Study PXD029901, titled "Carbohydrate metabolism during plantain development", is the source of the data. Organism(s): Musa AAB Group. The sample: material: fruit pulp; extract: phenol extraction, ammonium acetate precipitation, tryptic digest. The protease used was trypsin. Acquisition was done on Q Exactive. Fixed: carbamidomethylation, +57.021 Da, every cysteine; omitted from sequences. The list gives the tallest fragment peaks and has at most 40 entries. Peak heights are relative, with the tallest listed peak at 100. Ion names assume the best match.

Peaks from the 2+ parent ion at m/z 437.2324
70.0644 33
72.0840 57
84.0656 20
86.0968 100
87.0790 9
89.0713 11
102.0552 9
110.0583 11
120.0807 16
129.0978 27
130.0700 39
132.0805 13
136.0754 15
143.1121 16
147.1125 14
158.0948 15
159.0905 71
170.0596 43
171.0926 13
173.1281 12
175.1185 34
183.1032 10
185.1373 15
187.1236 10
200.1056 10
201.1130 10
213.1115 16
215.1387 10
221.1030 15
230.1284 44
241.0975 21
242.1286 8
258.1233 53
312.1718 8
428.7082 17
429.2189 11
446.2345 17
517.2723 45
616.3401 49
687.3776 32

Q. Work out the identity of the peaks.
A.
y1 175.1185
y4 446.2345
y5 517.2723
y6 616.3401
y7 687.3776
b2 258.1233
y1-17 158.0948
a2 230.1284
Imm-E 102.0552
Imm-W 159.0905

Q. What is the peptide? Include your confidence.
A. WAVAAAER
Confidence: confident

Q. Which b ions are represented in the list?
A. b2.

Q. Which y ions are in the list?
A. y1, y4, y5, y6 and y7.